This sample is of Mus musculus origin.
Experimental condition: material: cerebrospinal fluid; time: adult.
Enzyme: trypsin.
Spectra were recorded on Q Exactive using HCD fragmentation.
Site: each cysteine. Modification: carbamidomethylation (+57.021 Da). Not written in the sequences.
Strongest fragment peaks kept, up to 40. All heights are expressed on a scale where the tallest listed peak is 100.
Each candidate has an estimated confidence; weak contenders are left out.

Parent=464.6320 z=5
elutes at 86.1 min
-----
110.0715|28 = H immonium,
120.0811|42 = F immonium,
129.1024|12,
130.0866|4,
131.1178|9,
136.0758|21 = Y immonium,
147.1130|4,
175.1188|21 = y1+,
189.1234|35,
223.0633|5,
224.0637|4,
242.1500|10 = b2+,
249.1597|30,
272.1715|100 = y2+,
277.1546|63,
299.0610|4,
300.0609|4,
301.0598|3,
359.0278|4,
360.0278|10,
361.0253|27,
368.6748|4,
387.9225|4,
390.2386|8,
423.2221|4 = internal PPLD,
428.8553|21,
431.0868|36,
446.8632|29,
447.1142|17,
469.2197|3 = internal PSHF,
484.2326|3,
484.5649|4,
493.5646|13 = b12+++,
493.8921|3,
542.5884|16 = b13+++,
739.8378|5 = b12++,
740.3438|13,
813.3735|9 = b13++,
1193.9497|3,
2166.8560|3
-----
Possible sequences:
1) LQYYHEHSVPSHFPPLDPR	0.90
PTMs: none
Theoretical neutral mass: 2318.1232 Da
Mass error: +0.2 ppm
Cleavages seen: 5 of 18
Species: Mus musculus